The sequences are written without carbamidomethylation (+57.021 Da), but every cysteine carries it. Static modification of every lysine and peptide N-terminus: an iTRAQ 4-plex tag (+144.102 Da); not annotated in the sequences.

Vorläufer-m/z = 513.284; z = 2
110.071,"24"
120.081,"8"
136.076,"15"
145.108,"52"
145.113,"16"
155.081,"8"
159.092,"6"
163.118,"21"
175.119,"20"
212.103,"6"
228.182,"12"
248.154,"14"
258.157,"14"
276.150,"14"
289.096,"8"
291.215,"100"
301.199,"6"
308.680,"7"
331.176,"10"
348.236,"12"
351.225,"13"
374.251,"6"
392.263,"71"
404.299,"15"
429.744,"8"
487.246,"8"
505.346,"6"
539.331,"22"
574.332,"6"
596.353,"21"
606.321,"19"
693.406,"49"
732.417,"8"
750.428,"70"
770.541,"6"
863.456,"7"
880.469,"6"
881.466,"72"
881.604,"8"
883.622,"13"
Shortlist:
  MGPGFTK	probable
Mods: only the fixed ones; Elemental formula: C41[13C]6H76N10[15N]2O11S; Monoisotopic mass: 1024.5619 Da; From protein: Prostaglandin G/H synthase 1 (Ptgs1, P22437); Protein positions: 218-224; Organism: Mus musculus; Measured neutral mass: 1024.553 Da; Stretches of unproven order: none
Annotation: 291.215 y1; 392.263 y2; 750.428 y6; 145.108 tag ion; 693.406 y5; 539.331 y3; 596.353 y4; 248.154 a1; 276.150 b1; 155.081 int GP; 487.246 b4; 732.417 y6-H2O; 120.081 immonium F; 374.251 y2-H2O; 212.103 int GPG

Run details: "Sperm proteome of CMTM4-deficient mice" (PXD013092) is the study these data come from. Sample from Mus musculus. Sample conditions: material: sperm; itraq mix: Cmtm4 knockout and wild type. Peptides were generated by digestion with trypsin. Instrument | Q Exactive.